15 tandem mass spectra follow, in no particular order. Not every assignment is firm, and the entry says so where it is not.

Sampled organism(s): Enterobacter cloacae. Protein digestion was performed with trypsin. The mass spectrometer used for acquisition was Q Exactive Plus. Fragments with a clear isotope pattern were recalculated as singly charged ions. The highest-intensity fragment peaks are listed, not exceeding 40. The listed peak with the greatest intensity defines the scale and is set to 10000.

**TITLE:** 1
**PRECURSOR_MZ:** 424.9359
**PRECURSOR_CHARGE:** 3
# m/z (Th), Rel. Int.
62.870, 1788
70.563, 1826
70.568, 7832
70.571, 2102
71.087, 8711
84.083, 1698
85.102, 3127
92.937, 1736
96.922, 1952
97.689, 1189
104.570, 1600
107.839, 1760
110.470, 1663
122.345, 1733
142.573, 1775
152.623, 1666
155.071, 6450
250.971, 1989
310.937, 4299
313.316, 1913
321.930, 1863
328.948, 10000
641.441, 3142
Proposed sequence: no confident match

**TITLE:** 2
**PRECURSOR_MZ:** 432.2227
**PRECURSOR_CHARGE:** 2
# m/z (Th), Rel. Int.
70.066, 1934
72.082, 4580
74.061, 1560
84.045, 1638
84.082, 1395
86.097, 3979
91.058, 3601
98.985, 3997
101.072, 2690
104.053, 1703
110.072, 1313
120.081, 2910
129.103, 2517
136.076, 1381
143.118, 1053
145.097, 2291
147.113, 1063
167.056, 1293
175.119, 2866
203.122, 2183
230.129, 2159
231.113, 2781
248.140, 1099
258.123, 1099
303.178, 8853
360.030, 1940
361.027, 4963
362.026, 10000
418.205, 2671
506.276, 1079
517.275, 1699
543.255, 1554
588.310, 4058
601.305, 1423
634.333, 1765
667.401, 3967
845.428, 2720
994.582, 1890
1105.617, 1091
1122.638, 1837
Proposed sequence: QFAVDQR
Posterior probability: 0.95
Alternatives: none found
Mods: none | Precursor error: +1.3 ppm | Explained intensity: 34% | Bond coverage: 5 of 6
Annotated peaks:
303.178 y2
72.082 V immonium
588.310 y5
120.081 F immonium
175.119 y1
101.072 a1
418.205 y3
517.275 y4
84.045 Q-17 immonium
543.255 b5-18
248.140 a2
258.123 b2-18

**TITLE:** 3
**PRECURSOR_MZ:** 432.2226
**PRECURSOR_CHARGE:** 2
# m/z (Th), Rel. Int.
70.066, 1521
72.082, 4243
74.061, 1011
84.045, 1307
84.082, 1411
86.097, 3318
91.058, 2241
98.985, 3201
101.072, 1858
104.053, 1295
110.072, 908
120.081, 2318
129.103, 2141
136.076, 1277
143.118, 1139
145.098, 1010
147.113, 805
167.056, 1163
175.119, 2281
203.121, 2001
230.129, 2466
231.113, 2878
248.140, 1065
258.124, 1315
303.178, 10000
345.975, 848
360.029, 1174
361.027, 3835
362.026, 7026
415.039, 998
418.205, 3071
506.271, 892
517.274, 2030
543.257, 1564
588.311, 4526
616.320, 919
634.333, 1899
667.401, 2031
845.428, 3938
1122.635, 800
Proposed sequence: QFAVDQR
Posterior probability: 0.95
Alternatives: none found
Mods: none | Precursor error: +1.1 ppm | Explained intensity: 40% | Bond coverage: 5 of 6
Annotated peaks:
303.178 y2
588.311 y5
72.082 V immonium
418.205 y3
120.081 F immonium
175.119 y1
517.274 y4
101.072 a1
543.257 b5-18
258.124 b2-18
84.045 Q-17 immonium
248.140 a2

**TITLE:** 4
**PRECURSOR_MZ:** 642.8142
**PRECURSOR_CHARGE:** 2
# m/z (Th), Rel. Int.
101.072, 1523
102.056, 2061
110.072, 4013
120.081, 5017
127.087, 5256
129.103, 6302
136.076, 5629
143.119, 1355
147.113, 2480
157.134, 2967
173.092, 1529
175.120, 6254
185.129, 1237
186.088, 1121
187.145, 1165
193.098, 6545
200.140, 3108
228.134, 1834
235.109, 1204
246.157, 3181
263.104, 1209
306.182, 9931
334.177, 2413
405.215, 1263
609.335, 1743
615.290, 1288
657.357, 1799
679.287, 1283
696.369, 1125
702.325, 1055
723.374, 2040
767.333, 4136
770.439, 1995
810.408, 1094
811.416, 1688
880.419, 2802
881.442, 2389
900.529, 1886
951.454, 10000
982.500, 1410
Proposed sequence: no peptide assigned

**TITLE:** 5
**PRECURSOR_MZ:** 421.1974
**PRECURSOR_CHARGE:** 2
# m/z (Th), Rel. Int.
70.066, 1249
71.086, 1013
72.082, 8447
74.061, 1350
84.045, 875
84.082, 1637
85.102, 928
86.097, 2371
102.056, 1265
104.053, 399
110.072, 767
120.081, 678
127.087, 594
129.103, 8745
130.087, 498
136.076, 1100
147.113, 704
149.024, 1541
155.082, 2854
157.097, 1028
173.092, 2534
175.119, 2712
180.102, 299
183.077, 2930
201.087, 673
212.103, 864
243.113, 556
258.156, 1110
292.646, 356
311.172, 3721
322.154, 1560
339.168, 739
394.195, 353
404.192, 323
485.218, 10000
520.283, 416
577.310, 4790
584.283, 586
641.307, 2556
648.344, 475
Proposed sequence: EAGVYM(+15.99)R
Posterior probability: 0.90
Alternatives: none found
Mods: oxidation on M6 | Precursor error: +0.3 ppm | Explained intensity: 70% | Bond coverage: 5 of 6
Annotated peaks:
485.218 y3
129.103 internal GV-28
72.082 V immonium
577.310 y5-64
183.077 b2-18
175.119 y1
641.307 y5
173.092 a2
322.154 y2
102.056 a1
258.156 y2-64
136.076 Y immonium
157.097 internal GV
84.045 E-18 immonium
339.168 b4-18
201.087 b2
584.283 y4
648.344 y6-64
104.053 M immonium
292.646 y4(2+)

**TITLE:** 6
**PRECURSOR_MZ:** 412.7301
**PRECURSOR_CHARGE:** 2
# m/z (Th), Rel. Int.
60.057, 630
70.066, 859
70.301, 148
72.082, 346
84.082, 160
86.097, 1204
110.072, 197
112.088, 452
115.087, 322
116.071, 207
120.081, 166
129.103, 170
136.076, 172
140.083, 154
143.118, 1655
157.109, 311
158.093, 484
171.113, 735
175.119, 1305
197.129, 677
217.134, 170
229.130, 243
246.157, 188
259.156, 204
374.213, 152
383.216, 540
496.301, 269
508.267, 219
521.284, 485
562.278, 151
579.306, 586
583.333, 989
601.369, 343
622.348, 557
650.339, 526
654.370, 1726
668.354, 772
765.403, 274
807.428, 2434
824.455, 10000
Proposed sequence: RFFGAAR
Posterior probability: 0.98
Alternatives: none found
Mods: none | Precursor error: +0.4 ppm | Explained intensity: 53% | Bond coverage: 6 of 6
Annotated peaks:
824.455 parent
175.119 y1
668.354 y6
579.306 b5
622.348 a6
650.339 b6
521.284 y5
158.093 y1-17
112.088 R-17 immonium
157.109 y1-18
229.130 y2-17
508.267 b4
246.157 y2
120.081 F immonium
374.213 y4
562.278 b5-17

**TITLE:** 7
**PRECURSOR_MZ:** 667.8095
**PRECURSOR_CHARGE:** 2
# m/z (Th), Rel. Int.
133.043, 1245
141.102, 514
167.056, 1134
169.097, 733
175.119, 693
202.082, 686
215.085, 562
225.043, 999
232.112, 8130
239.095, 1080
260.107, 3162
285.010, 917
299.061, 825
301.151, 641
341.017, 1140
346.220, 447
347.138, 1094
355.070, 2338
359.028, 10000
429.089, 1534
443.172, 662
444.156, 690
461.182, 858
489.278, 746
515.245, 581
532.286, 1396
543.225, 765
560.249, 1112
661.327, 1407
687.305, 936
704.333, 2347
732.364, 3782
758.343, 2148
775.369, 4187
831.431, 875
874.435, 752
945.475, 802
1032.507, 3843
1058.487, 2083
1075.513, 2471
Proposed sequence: no peptide assigned

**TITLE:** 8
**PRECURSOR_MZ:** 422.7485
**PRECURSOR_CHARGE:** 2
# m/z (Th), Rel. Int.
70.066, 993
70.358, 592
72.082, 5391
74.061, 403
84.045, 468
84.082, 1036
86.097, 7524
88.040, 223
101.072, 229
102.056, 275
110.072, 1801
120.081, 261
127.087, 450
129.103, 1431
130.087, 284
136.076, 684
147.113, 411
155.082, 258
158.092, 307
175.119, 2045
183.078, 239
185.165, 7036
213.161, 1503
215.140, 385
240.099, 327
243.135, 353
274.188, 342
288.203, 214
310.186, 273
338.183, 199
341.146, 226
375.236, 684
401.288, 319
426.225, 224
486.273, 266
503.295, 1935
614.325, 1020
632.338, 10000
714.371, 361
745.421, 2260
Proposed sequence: VIEQTVR
Posterior probability: 0.95
Alternatives: none found
Mods: none | Precursor error: +1.2 ppm | Explained intensity: 80% | Bond coverage: 6 of 6
Annotated peaks:
632.338 y5
86.097 L/I immonium
185.165 a2
72.082 V immonium
745.421 y6
175.119 y1
503.295 y4
213.161 b2
614.325 y5-18
375.236 y3
84.045 E-18 immonium
74.061 T immonium
215.140 internal IE-28
243.135 internal IE
274.188 y2
158.092 y1-17
102.056 E immonium
486.273 y4-17
101.072 Q immonium

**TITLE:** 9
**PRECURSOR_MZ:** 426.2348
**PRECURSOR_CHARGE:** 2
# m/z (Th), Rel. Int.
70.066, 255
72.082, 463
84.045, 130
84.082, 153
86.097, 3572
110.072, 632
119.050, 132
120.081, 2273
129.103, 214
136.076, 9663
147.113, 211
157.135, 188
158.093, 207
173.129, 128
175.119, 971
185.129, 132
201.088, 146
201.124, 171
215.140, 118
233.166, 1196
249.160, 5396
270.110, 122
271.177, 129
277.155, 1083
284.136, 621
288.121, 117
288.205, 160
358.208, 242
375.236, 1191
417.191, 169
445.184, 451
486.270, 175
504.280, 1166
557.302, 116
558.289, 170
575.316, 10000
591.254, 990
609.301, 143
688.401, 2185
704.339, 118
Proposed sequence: YLAESIR
Posterior probability: 0.98
Alternatives: none found
Mods: none | Precursor error: +0.2 ppm | Explained intensity: 82% | Bond coverage: 6 of 6
Annotated peaks:
575.316 y5
136.076 Y immonium
249.160 a2
86.097 L/I immonium
688.401 y6
375.236 y3
504.280 y4
277.155 b2
175.119 y1
358.208 y3-17
158.093 y1-17
157.135 internal LA-28
486.270 y4-18
201.124 internal SI
558.289 y5-17
288.205 y2
201.088 internal AE
185.129 internal LA
84.045 E-18 immonium
271.177 y2-17
173.129 internal SI-28
270.110 internal AES-18
288.121 internal AES
557.302 y5-18

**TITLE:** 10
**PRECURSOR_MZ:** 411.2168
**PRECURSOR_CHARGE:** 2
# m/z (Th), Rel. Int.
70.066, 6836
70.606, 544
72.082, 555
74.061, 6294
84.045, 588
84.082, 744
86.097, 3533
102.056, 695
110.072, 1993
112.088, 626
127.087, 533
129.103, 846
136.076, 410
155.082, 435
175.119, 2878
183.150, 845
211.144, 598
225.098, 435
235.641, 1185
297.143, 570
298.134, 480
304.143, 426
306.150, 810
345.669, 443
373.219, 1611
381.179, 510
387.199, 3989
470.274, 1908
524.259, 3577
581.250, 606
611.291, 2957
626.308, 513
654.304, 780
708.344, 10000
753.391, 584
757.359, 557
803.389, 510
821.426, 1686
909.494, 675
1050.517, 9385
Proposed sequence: LPSHPDR
Posterior probability: 0.85
Alternatives: another sequence or form - 0.15
Mods: none | Precursor error: -0.1 ppm | Explained intensity: 57% | Bond coverage: 5 of 6
Annotated peaks:
708.344 y6
70.066 P immonium
387.199 y3
524.259 y4
86.097 L/I immonium
611.291 y5
175.119 y1
110.072 H immonium
821.426 parent
183.150 a2
306.150 y5(2+)
112.088 R-17 immonium
211.144 b2
297.143 y5-18(2+)
345.669 y6-18(2+)
225.098 internal SH

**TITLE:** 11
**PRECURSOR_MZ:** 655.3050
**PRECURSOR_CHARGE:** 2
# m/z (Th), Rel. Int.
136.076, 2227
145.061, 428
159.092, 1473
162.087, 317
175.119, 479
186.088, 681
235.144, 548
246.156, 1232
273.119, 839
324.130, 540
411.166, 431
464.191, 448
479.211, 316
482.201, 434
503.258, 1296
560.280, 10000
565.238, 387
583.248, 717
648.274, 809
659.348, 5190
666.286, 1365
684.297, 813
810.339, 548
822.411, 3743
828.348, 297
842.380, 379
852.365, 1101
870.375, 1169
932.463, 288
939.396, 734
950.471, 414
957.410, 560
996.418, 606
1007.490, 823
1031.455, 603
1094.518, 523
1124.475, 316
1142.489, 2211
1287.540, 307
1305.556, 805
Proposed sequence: no confident match

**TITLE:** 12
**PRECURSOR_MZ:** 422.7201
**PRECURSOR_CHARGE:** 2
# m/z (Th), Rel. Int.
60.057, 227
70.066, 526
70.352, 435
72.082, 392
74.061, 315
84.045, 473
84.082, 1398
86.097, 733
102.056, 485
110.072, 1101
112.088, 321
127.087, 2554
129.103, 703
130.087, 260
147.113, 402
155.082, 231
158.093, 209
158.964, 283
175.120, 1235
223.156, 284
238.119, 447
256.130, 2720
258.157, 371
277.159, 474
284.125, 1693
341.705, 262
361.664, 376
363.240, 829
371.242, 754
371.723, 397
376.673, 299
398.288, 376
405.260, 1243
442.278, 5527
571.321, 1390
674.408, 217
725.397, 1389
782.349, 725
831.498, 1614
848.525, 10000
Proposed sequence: unknown

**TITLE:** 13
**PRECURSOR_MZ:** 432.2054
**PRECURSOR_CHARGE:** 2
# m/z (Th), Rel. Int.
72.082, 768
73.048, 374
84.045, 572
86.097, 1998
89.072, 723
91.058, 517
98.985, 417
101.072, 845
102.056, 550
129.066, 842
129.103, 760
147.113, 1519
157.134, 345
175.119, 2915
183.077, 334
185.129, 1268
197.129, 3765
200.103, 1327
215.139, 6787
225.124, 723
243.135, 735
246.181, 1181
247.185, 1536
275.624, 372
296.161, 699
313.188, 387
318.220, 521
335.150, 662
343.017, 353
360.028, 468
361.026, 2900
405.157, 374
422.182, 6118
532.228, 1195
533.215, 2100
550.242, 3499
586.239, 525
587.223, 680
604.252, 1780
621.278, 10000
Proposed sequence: EIAQSC(+57.02)R
Posterior probability: 0.90
Alternatives: none found
Mods: carbamidomethylation on C6 | Precursor error: -0.5 ppm | Explained intensity: 71% | Bond coverage: 5 of 6
Annotated peaks:
621.278 y5
215.139 a2
422.182 y3
550.242 y4
175.119 y1
533.215 y4-17
86.097 L/I immonium
604.252 y5-17
200.103 internal AQ
185.129 internal IA
532.228 y4-18
101.072 Q immonium
243.135 b2
225.124 b2-18
296.161 b3-18
335.150 y2
84.045 E-18 immonium
102.056 a1
313.188 internal IAQ
405.157 y3-17
275.624 y4(2+)
157.134 internal IA-28

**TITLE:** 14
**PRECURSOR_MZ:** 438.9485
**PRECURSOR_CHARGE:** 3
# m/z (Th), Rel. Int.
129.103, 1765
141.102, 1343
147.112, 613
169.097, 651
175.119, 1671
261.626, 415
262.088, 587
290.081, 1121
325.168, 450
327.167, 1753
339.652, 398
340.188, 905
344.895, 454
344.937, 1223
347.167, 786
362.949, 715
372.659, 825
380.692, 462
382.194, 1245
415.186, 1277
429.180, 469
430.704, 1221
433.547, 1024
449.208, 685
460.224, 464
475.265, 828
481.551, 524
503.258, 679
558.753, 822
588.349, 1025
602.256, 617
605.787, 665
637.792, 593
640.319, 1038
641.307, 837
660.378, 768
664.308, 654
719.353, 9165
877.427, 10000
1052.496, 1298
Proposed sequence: unidentified

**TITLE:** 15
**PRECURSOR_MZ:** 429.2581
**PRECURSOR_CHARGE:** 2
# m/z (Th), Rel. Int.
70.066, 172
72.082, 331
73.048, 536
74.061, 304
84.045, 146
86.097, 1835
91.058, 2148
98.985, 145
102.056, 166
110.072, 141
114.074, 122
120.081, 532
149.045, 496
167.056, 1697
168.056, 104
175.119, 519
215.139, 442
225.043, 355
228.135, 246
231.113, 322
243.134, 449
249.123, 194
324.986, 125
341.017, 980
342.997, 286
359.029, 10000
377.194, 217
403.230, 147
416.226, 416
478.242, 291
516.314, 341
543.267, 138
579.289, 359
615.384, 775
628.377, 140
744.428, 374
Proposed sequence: IEVLVER
Posterior probability: 0.85
Alternatives: another sequence or form - 0.15
Mods: none | Precursor error: -0.2 ppm | Explained intensity: 21% | Bond coverage: 5 of 6
Annotated peaks:
86.097 L/I immonium
615.384 y5
175.119 y1
243.134 b2
215.139 a2
744.428 y6
516.314 y4
72.082 V immonium
102.056 E immonium
403.230 y3
84.045 E-18 immonium